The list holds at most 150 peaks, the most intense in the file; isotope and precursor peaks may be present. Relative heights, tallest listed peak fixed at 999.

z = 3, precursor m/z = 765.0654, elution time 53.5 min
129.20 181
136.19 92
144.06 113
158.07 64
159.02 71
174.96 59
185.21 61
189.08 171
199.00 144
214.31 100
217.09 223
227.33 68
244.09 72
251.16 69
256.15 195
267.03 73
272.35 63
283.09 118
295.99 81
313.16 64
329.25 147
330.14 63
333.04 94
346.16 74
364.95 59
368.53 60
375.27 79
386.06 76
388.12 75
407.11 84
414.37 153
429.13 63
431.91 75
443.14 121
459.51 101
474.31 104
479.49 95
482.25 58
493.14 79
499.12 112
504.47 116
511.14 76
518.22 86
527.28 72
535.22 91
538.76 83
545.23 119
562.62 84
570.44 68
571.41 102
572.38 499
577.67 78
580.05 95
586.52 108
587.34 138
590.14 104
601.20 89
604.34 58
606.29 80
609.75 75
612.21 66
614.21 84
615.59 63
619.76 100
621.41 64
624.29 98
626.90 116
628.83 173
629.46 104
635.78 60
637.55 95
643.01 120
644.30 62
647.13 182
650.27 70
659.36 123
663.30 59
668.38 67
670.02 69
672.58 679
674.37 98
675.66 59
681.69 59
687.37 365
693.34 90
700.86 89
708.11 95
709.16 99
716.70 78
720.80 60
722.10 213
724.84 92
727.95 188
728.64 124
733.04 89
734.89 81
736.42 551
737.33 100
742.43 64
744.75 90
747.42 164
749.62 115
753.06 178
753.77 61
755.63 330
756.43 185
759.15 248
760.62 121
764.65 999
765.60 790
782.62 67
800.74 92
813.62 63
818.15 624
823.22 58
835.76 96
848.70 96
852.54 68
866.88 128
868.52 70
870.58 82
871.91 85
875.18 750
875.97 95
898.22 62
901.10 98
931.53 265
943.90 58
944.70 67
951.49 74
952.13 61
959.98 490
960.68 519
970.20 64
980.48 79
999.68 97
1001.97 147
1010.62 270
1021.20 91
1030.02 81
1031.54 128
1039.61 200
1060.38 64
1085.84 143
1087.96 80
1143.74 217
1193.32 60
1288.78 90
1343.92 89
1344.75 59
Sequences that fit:
  DTGTGLNYQSIGSGGGIKQIQAK (confident)
Precursor mass error: +1.5 ppm; Matched intensity: 30%; Bonds covered: 14 of 22; Order not shown by the fragments: D1-T2, G14-K18, Q19-I20, Q21-K23
Peak assignments: 346.16 -> y3 | 587.34 -> y5 | 999.68 -> y10 | 1143.74 -> y12 | 572.38 -> y12++ | 628.83 -> y13++ | 672.58 -> y14++ | 736.42 -> y15++ | 818.15 -> y16++ | 875.18 -> y17++ | 931.53 -> y18++ | 959.98 -> y19++ | 1010.62 -> y20++ | 217.09 -> b2 | 375.27 -> b4 | 545.23 -> b6 | 659.36 -> b7 | 604.34 -> b12++ | 663.30 -> y14-H2O++ | 527.28 -> b6-H2O | 189.08 -> a2 | 759.15 -> precursor-H2O+++ | 136.19 -> immonium Y

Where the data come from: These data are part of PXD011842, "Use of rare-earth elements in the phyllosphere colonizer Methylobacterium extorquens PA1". The sample material stems from Methylorubrum extorquens PA1. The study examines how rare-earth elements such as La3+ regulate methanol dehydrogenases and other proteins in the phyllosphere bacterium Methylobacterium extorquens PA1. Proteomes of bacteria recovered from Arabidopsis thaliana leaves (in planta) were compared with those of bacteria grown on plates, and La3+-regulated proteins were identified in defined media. The sample: strain: PA1; material: bacterial cells; setting: in planta (Arabidopsis thaliana phyllosphere). Proteolysis: trypsin. Note that the data were acquired on Orbitrap Fusion with HCD fragmentation. Fragments were measured at unit resolution, so match them within 0.5 m/z.